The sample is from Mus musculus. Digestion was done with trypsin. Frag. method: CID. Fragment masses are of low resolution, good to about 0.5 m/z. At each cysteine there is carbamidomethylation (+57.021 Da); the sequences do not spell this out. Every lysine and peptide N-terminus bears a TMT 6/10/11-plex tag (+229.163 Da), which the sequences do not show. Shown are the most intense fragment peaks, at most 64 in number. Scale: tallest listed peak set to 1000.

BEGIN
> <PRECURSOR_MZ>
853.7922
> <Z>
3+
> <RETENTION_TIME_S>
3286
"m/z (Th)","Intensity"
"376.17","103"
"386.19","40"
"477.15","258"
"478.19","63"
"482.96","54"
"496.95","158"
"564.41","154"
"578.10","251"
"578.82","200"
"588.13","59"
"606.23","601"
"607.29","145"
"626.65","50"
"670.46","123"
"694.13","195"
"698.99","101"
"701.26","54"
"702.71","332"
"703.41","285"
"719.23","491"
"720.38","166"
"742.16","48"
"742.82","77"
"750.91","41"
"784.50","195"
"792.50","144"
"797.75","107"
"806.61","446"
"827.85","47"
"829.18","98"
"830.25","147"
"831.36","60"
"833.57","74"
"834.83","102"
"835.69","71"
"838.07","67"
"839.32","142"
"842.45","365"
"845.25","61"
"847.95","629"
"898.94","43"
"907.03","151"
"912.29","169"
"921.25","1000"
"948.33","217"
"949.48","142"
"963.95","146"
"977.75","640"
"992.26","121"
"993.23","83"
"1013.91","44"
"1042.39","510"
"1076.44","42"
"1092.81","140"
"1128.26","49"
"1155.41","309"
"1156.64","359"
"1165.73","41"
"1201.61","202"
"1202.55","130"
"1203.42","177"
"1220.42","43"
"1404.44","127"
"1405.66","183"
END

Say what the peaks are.
y1	376.17
b1	386.19
y2	477.15
y2 13C	478.19
b7++	496.95
b8++	578.10
y3-H2O	588.13
y3	606.23
y3 13C	607.29
b9++	626.65
b10++	670.46
b11++	698.99
y11++	702.71
y4	719.23
y4 13C	720.38
b12++	742.16
y12++	784.50
b13-NH3++ or b13-H2O++	797.75
b13++	806.61
y5-NH3	830.25
y5-NH3 13C	831.36
b6	845.25
b15-NH3++ or b15-H2O++	912.29
b15++	921.25
y6	948.33
y6 13C	949.48
b16++	977.75
b7	992.26
b7 13C	993.23
y17++	1013.91
b17++	1042.39
y7	1076.44
b18++	1092.81
b8	1155.41
y9	1220.42

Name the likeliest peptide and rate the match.
RFPASGFYPSGSQTQIETK (confidence 99%)

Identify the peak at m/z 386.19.
m/z 386.19: b1, the first residue (R), charge 1+.